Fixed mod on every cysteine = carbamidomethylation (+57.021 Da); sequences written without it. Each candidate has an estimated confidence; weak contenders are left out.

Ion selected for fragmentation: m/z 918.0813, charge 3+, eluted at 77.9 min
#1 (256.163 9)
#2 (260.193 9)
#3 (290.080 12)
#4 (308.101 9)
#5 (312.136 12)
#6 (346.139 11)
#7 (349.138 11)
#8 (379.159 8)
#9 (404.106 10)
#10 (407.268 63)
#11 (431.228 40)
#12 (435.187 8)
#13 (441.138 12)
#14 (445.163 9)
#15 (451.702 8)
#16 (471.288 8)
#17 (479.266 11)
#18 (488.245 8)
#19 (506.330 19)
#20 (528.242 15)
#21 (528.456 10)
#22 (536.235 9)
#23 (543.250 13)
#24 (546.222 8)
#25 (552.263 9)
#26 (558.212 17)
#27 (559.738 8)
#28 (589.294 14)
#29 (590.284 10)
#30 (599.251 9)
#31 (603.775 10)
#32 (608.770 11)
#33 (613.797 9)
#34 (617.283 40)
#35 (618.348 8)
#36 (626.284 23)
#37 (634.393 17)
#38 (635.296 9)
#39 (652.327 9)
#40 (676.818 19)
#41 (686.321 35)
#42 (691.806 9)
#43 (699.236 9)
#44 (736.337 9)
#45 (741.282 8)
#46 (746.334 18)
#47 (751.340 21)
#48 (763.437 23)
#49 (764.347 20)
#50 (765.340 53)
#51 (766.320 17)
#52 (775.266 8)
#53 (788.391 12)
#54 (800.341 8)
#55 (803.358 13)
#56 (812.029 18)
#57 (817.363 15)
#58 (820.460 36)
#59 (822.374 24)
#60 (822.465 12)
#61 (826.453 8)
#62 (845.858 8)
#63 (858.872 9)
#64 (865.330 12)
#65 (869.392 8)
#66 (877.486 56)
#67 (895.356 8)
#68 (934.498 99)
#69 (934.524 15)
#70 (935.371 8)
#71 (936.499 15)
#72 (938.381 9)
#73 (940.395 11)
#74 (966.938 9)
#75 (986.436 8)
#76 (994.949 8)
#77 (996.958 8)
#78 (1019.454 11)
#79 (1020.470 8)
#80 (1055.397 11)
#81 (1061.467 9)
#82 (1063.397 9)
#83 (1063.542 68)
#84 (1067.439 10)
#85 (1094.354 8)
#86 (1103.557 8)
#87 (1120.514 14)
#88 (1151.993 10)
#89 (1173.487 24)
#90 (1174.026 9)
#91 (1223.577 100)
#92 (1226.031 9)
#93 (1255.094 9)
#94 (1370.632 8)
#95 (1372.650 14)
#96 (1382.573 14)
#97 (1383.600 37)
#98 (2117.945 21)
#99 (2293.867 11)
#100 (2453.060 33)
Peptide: SLTFGEEGPTTMMFCEGGGEQVFLK (very strong, 99%)
Mods: only the fixed ones; Elemental formula: C120H182N28O40S3; Backbone bonds with an ion: 17 of 24; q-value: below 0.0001; Protein: Heat shock protein HslJ (SAMN05444388_103260, A0A1M5KY07); Observed mass: 2751.222 Da
Labelled peaks:
- y2, 260.19
- internal-CE, 290.08
- y3, 407.27
- b4-18, 431.23
- internal-TFGE, 435.19
- b5-18, 488.25
- y4, 506.33
- y11-17^2, 603.78
- b6-18, 617.28
- y5, 634.39
- b6, 635.30
- y12-18^2, 676.82
- b7-18, 746.33
- y13^2, 751.34
- y6, 763.44
- b7, 764.35
- b8-18, 803.36
- y7, 820.46
- y15-17^2, 858.87
- y8, 877.49
- y9, 934.50
- y18-17^2, 986.44
- y18^2, 994.95
- b10, 1019.45
- y10, 1063.54
- b11, 1120.51
- y11, 1223.58
- y22^2, 1226.03
- y12, 1370.63
- b13, 1382.57
- y19, 2117.95

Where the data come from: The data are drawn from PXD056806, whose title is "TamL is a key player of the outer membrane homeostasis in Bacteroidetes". Sample source (organism): Flavobacterium johnsoniae. Sample conditions: medium: CYE medium. Protein digestion was performed with trypsin. The data come from timsTOF Pro.